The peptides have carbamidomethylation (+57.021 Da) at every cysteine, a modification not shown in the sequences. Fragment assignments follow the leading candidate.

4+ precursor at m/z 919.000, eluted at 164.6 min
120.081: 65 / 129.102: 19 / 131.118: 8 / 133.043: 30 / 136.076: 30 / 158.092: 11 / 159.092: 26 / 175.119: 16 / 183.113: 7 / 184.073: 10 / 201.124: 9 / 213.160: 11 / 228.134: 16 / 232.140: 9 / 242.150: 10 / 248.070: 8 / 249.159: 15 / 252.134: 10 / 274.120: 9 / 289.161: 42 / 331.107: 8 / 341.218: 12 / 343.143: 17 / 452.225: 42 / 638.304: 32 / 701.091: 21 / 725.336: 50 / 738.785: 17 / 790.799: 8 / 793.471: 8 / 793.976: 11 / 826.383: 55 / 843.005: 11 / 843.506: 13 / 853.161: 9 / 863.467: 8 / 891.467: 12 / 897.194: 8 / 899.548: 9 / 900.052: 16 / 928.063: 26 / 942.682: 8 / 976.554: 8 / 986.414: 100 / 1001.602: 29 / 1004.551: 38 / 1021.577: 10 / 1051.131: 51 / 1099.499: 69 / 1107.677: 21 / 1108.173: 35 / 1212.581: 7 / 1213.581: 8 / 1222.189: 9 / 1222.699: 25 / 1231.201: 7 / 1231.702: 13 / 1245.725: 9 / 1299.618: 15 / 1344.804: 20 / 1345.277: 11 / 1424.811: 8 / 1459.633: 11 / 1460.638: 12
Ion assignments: 175.119 [y1 +R] | 232.140 [y2 +G] | 289.161 [y3 +G] | 452.225 [y4 +Y] | 638.304 [y5 +W] | 725.336 [y6 +S] | 826.383 [y7 +T] | 986.414 [y8 +C] | 1099.499 [y9 +L] | 1212.581 [y10 +L] | 1299.618 [y11 +S] | 1459.633 [y12 +C] | 891.467 [b8] | 1004.551 [b9 +I] | 1245.725 [b11 +KI] | 1344.804 [b12 +V] | 793.471 [b14^2+ +QI] | 843.005 [b15^2+ +V] | 899.548 [b16^2+ +L] | 928.063 [b17^2+ +G] | 1001.602 [b18^2+ +F] | 1051.131 [b19^2+ +V] | 701.091 [b19^3+] | 1107.677 [b20^2+ +I] | 738.785 [b20^3+] | 1231.201 [b22^2+ +CS] | 158.092 [y1-17] | 1222.189 [b22-18^2+] | 1222.699 [b22-17^2+] | 249.159 [a2] | 863.467 [a8] | 976.554 [a9] | 183.113 [internal LS-18] | 201.124 [internal LS] | 213.160 [internal IV] | 228.134 [internal VQ] | 242.150 [internal QI] | 248.070 [internal CS] | 274.120 [internal IC] | 341.218 [internal IVQ] | 120.081 [imm(F)] | 133.043 [imm(C(cam))] | 136.076 [imm(Y)] | 159.092 [imm(W)] | 793.976 [b14^2+ 13C] | 843.506 [b15^2+ 13C] | 900.052 [b16^2+ 13C] | 1108.173 [b20^2+ 13C] | 1213.581 [y10 13C] | 1231.702 [b22^2+ 13C] | 1460.638 [y12 13C]
Candidate peptides:
- YLSSNRGIIKIVQIVLGFVICSLLCTSWYGGR | very high, 99%
PTMs: only the fixed ones; Matched intensity: 90%; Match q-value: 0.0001; Protein's organism: Brugia malayi; Neutral mass: 3671.971 Da

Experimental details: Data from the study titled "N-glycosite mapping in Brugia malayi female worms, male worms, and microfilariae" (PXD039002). Sample species: Brugia malayi. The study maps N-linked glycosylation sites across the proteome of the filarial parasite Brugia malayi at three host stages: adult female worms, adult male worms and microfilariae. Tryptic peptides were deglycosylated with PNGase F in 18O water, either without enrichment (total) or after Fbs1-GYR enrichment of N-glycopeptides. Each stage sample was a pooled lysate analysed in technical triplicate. Sample conditions: material: whole worms; time: adult male; treatment: PNGase F deglycosylation in 18O water; extract: total tryptic peptides (no enrichment). Protein cleavage by trypsin. Recorded on Q Exactive.